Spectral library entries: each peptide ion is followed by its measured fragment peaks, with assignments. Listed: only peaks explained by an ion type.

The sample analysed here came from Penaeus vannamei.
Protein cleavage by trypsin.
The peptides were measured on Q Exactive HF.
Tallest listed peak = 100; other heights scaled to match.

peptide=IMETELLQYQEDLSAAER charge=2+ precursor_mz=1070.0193
136.076 29 Imm-Y;
175.119 100 y1;
213.086 23 int(ET-H2O);
217.136 67 a2;
227.176 15 int(LL);
231.097 39 int(ET);
242.149 18 int(LQ);
243.133 19 int(EL);
245.132 44 b2;
261.091 31 int(ME);
304.160 19 y2;
326.171 16 int(TEL-H2O);
342.128 29 int(ETE-H2O);
344.127 26 int(MET-H2O);
344.180 50 int(TEL);
360.138 23 int(ETE);
362.138 15 int(MET);
374.173 21 b3;
375.194 22 y3;
446.234 22 y4;
473.224 19 int(ETEL);
491.179 18 int(METE);
533.266 38 y5;
586.254 20 b5-H2O;
604.265 36 b5;
646.352 88 y6;
717.347 21 b6;
761.382 31 y7;
890.411 33 y8;
1001.455 17 y9-NH3;
1018.474 48 y9;
1181.542 95 y10;
1291.591 15 y11-H2O;
1292.580 28 y11-NH3;
1293.581 37 y11-NH3 iso1;
1309.601 75 y11;
1422.686 67 y12
Match confidence: 99%

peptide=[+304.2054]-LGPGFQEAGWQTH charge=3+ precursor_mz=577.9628
101.071 30 Imm-Q;
102.055 12 Imm-E;
110.072 36 Imm-H;
155.081 16 int(GP);
156.077 71 y1;
159.091 47 Imm-W;
212.103 26 int(GPG);
230.113 12 int(QT);
239.114 15 y2-H2O;
244.108 14 int(GW);
257.124 49 y2;
276.134 9 int(FQ);
315.145 11 int(WQ);
367.172 13 y3-H2O;
368.155 25 y3-NH3;
385.182 13 y3;
390.295 11 a1;
418.290 88 b1;
430.208 10 int(PGFQ);
475.312 100 b2;
571.262 11 y4;
628.284 27 y5;
629.387 94 b4;
699.320 20 y6;
748.459 18 a5;
776.456 27 b5;
810.347 10 y7-H2O;
828.357 11 y7;
904.521 12 b6
Match confidence: 99%

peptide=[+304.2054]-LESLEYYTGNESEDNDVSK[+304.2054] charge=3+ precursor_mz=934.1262
102.055 10 Imm-E;
136.076 100 Imm-Y;
418.292 65 b1;
451.314 85 y1;
519.344 12 a2;
538.348 68 y2;
547.339 20 b2;
634.370 16 b3;
637.418 25 y3;
747.458 16 b4;
752.446 12 y4;
866.489 10 y5;
876.498 67 b5;
981.519 14 y6;
1039.562 43 b6;
1197.582 11 y8;
1202.619 17 b7
Match confidence: 99%

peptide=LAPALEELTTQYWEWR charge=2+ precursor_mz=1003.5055
141.102 34 int(AP-CO);
157.134 11 a2;
158.093 5 y1-NH3;
159.092 8 Imm-W;
169.097 100 int(AP);
175.119 30 y1;
185.128 13 b2;
215.139 11 int(LT);
240.134 6 int(APA);
243.133 15 int(LE);
254.185 5 a3;
259.092 8 int(EE);
282.180 50 b3;
325.224 7 a4;
344.173 8 y2-NH3;
353.219 12 b4;
361.197 40 y2;
372.177 13 int(LEE);
411.223 32 int(PALE);
443.211 5 int(ALEE);
490.237 11 y3;
540.266 22 int(PALEE);
653.346 9 int(PALEEL);
676.321 15 y4;
839.383 16 y5;
967.443 12 y6;
1068.479 20 y7;
1169.533 46 y8;
1282.616 23 y9;
1394.651 4 y10-NH3;
1411.657 23 y10;
1540.700 23 y11;
1653.783 9 y12;
1654.789 10 y12 iso1;
1821.856 4 y14
Match confidence: 99%

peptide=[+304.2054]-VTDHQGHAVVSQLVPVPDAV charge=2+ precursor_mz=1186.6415
110.071 12 Imm-H;
169.133 10 int(VP-CO);
185.092 7 int(PD-CO);
187.071 5 int(DA);
197.128 6 int(VP);
213.087 38 int(PD);
216.098 5 int(SQ);
284.123 38 int(PDA);
304.150 5 y3;
383.190 10 y4-H2O;
401.202 100 y4;
404.274 18 b1;
597.323 17 y6;
620.350 18 b3;
674.864 34 b10++;
709.379 11 b11-H2O++;
709.878 12 b11-NH3++;
718.380 12 b11++;
757.403 7 b4;
773.404 30 b12-H2O++;
782.411 33 b12++;
830.442 5 b13-NH3++;
838.949 24 b13++;
885.464 9 b5;
888.481 10 b14++;
942.492 5 b6;
1079.551 10 b7;
1150.583 8 b8;
1249.656 9 b9;
1348.719 7 b10;
1563.808 6 b12;
1676.874 6 b13;
1775.963 5 b14
Match confidence: 99%